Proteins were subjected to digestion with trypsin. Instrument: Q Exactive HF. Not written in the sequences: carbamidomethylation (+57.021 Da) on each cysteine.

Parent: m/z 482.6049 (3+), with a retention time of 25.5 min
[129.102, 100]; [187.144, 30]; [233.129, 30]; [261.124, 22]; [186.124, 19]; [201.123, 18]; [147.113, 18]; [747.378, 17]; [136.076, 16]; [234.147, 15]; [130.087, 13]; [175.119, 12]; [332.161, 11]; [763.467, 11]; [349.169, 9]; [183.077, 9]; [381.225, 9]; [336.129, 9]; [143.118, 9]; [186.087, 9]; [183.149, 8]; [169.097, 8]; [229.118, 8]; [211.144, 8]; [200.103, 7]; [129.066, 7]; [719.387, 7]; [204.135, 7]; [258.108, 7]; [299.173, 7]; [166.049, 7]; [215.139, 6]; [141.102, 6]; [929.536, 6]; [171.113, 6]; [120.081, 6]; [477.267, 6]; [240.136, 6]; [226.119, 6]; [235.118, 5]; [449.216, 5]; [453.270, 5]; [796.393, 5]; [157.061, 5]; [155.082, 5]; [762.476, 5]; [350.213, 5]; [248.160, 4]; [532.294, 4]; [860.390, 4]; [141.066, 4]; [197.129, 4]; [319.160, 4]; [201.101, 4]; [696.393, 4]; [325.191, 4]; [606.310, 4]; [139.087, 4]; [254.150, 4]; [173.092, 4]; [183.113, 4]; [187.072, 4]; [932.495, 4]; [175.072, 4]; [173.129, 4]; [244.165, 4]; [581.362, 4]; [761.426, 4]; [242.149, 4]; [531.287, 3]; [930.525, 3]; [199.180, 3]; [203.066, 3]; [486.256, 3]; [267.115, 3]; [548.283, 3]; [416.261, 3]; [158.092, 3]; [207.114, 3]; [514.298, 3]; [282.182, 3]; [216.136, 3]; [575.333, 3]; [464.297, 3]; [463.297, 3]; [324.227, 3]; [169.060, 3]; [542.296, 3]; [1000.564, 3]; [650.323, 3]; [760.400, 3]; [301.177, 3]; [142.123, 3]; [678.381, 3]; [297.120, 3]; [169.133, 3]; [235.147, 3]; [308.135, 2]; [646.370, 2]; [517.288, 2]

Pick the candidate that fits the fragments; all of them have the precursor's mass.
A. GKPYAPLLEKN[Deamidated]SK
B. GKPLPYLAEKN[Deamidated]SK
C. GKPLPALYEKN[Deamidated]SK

A
b and y ions with a match: 9 for A, 6 for B and 6 for C.

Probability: 99%
Fragment annotation: 147.113 -> y1, 234.147 -> y2, 349.169 -> y3, 477.267 -> y4, 606.310 -> y5, 719.387 -> y6, 929.536 -> y8, 1000.564 -> y9, 186.124 -> b2, 129.102 -> y1-H2O, 130.087 -> y1-NH3, 216.136 -> y2-H2O, 169.097 -> b2-NH3, 136.076 -> imm Y